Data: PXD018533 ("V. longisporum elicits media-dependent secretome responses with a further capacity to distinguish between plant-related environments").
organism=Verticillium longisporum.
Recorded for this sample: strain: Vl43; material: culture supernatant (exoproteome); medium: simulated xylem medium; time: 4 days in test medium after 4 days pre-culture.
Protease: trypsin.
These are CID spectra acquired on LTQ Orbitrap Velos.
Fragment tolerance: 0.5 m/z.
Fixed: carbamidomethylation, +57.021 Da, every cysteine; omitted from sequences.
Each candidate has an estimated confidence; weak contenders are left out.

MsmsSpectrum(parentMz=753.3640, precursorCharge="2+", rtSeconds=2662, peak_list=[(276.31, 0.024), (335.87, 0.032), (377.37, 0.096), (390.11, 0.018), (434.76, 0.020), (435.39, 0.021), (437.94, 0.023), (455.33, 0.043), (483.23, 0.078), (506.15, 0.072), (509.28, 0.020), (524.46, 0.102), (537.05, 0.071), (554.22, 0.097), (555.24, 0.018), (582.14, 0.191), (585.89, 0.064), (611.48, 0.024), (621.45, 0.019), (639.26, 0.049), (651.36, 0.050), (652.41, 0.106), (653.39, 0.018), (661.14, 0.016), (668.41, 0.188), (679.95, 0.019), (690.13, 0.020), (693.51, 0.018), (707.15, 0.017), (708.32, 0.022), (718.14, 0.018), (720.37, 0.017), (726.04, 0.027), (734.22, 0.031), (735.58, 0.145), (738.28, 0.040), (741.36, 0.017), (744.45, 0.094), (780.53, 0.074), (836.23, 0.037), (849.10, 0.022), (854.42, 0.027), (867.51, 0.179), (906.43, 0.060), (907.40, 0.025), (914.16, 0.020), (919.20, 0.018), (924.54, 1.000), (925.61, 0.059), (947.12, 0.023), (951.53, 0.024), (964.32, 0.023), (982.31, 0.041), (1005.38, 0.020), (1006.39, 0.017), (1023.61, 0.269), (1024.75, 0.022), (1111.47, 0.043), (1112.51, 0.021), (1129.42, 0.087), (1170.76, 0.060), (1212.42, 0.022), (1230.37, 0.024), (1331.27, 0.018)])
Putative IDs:
* FGMFVGSQQFTTR	very strong
Monoisotopic mass: 1504.7133 Da
Matched intensity: 70%
Neutral mass: 1504.713 Da
Peaks accounted for:
m/z 924.54: y8
m/z 1023.61: y9
m/z 582.14: b5
m/z 867.51: y7
m/z 652.41: y5
m/z 524.46: y4
m/z 554.22: a5
m/z 377.37: y3
m/z 744.45: p-H2O²⁺
m/z 1129.42: b10
m/z 483.23: b4
m/z 780.53: y6
m/z 585.89: y10²⁺
m/z 906.43: y8-H2O
m/z 1170.76: y10
m/z 925.61: y8+i
m/z 651.36: y11²⁺
m/z 639.26: b6
m/z 1111.47: b10-H2O
m/z 455.33: a4
m/z 854.42: b8
m/z 276.31: y2
m/z 1024.75: y9+i
m/z 708.32: b7-H2O
m/z 653.39: y5+i